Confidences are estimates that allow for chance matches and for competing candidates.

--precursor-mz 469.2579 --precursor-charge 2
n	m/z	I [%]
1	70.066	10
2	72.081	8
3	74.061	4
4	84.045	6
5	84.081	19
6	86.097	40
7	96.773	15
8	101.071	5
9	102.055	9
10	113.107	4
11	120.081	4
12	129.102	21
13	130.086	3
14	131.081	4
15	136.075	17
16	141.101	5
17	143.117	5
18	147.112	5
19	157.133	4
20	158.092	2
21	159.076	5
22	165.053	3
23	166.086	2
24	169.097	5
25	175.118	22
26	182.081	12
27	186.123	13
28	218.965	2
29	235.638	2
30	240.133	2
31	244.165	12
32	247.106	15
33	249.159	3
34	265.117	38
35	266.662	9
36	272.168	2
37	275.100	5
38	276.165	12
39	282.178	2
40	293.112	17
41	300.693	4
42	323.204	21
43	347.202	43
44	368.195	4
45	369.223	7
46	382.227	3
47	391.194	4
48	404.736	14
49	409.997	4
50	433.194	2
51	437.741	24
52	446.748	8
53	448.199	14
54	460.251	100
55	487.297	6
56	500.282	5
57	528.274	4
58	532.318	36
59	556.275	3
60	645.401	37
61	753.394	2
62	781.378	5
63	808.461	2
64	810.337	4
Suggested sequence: EYLK(+57.02)ATR (prob. 90%)
Mods: carbamidomethylation on K4; Formula: C41H68N12O13; Mass error: -1.7 ppm; Share of listed intensity explained: 59%; Backbone bonds with an ion: 6 of 6; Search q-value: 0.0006
Identified fragments: y1 (175.12) | y2 (276.17) | y3 (347.20) | y4 (532.32) | y4^2+ (266.66) | y5 (645.40) | y5^2+ (323.20) | y6 (808.46) | y6^2+ (404.74) | b2 (293.11) | y1-NH3 (158.09) | b2-H2O (275.10) | a1 (102.06) | a2 (265.12) | p-H2O^2+ (460.25) | imm(T) (74.06) | imm(E-H2O) (84.05) | imm(L/I) (86.10) | imm(Y) (136.08)

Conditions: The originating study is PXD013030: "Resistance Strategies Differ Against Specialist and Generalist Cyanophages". Proteins were proteolysed with trypsin. Instrument: Q Exactive; fragmentation: HCD.